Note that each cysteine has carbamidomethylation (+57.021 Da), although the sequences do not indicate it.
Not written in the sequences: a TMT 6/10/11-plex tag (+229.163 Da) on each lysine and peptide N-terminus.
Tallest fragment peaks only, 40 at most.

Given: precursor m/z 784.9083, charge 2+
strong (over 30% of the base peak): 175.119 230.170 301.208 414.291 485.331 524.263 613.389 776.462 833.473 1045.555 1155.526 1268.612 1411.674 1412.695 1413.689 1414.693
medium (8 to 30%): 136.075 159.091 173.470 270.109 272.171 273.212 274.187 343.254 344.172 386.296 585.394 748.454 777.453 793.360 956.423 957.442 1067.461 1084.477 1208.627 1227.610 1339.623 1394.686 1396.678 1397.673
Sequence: ALAQYGPDYWR
Posterior probability: 99%
Molecular formula: C71[13C]4H106N17[15N]O19 | Calculated mass: 1567.7986 Da | Precursor mass error: +2.2 ppm | From protein: threonine synthase (CHLRE_10g451900v5, A8HZZ1) | Residues: 88-98 | Precursor neutral mass: 1567.802 Da
Peak annotations:
y3: 524.263
b8: 1045.555
y1: 175.119
intact tag: 230.170
b4: 613.389
b1: 301.208
b2: 414.291
b5: 776.462
y9: 1155.526
y10: 1268.612
b3: 485.331
b6: 833.473
y6: 793.360
y7: 956.423
a1: 273.212
b9: 1208.627
y8: 1084.477
y2-17: 344.172
imm. Y: 136.075
a5: 748.454
a4: 585.394
imm. W: 159.091
a2: 386.296
y8-17: 1067.461
internal GPD: 270.109
b10: 1394.686

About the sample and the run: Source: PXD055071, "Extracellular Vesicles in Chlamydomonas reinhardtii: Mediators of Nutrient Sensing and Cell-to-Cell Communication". Species: Chlamydomonas reinhardtii. The sample: material: extracellular vesicles from culture medium. The protein sample was treated with trypsin for digestion. Spectra were recorded on Orbitrap Fusion using HCD fragmentation.